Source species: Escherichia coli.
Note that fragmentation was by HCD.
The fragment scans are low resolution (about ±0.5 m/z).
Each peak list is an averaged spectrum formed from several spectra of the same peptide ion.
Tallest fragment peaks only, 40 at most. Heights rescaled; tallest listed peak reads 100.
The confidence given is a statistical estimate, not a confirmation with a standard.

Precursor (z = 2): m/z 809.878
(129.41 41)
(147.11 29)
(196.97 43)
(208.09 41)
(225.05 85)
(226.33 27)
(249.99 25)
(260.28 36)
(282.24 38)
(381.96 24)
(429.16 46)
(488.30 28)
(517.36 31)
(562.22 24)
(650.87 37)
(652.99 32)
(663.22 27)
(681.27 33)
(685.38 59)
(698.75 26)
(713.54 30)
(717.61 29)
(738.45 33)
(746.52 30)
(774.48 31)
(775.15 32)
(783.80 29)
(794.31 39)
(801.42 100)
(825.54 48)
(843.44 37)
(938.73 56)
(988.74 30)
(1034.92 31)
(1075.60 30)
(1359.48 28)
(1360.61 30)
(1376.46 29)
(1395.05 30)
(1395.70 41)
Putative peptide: SHGFDHLYGSEELK, probability 99%
Modified residues: none; Formula: C72H103N19O24; Share of listed intensity explained: 39%; Cleavages seen: 8 of 13; Source protein: Phosphoglycerol transferase I (mdoB, P39401); Organism: Escherichia coli
Ions assigned:
ion	m/z
y1 +K	147.11
y2 +L	260.28
y7	825.54
y8 +L	938.73
y9 +H	1075.60
b2 +SH	225.05
b3 +G	282.24
b4 +F	429.16
b6 +DH	681.27
b7 +L	794.31
b12	1359.48
b6-H2O	663.22
a2	196.97
b12 iso1	1360.61